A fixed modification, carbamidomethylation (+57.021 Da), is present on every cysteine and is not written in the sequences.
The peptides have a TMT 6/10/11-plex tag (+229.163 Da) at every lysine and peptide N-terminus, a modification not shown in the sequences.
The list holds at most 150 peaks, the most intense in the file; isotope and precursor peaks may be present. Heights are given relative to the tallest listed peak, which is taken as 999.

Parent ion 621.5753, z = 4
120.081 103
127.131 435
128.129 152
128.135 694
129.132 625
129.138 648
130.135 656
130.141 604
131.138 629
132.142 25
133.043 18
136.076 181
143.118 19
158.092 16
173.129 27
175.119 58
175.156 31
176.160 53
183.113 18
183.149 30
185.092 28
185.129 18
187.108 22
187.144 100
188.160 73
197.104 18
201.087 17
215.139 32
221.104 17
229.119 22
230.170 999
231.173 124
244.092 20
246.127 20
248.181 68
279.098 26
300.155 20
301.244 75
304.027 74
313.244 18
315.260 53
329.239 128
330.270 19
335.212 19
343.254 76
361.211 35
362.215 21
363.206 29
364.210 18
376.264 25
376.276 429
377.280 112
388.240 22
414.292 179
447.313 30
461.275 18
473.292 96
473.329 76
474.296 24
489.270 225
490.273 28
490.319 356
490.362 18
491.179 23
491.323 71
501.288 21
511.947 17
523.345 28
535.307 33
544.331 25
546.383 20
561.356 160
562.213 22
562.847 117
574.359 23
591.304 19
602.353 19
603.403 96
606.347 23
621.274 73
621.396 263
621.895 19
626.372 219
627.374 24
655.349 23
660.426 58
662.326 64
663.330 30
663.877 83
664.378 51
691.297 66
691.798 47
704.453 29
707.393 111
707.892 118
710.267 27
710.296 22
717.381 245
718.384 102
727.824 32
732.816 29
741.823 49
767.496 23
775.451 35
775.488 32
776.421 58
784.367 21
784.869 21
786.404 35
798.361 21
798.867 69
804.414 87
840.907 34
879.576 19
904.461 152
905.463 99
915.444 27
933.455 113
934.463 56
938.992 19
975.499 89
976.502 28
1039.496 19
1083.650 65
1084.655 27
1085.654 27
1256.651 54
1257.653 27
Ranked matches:
- VCIDSEHSSDTLLATLNK plus a sodium ion in place of a proton (+21.982 Da), site not determined - fairly high
Source protein: Copper transport protein ATOX1 (Atox1, O08997)
Residues: 40-57
Species: Mus musculus
Annotation: reporter ion = 127.131, reporter ion = 128.129, reporter ion = 128.135, reporter ion = 129.132, reporter ion = 129.138, reporter ion = 130.135, reporter ion = 130.141, reporter ion = 131.138, reporter ion iso1 = 132.142, immonium C(cam) = 133.043, intact tag = 230.170, intact tag iso1 = 231.173, a1 = 301.244, b1 = 329.239, y1 = 376.276, y1 iso1 = 377.280, a2 = 461.275, y2-NH3 = 473.292, y2-NH3 iso1 = 474.296, b2 = 489.270, b2 iso1 = 490.273, y2 = 490.319, y2 iso1 = 491.323, a3 = 574.359, b3 = 602.353, y3 = 603.403, y10++ = 663.877, y10++ iso1 = 664.378, b10++ = 691.297, b10++ iso1 = 691.798, y4 = 704.453, y11++ = 707.393, y11++ iso1 = 707.892, b4 = 717.381, b4 iso1 = 718.384, b11-H2O++ = 732.816, b11++ = 741.823, y5 = 775.488, a5 = 776.421, b5-H2O = 786.404, b12++ = 798.361, b5 = 804.414, a6 = 905.463, b6-H2O = 915.444, b6 = 933.455, b6 iso1 = 934.463

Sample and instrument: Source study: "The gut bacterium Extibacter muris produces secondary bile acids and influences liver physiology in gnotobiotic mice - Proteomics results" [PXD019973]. Organism: Mus musculus. Experimental condition: material: liver. Proteins were cut into peptides with trypsin. The instrument in this experiment was Q Exactive HF.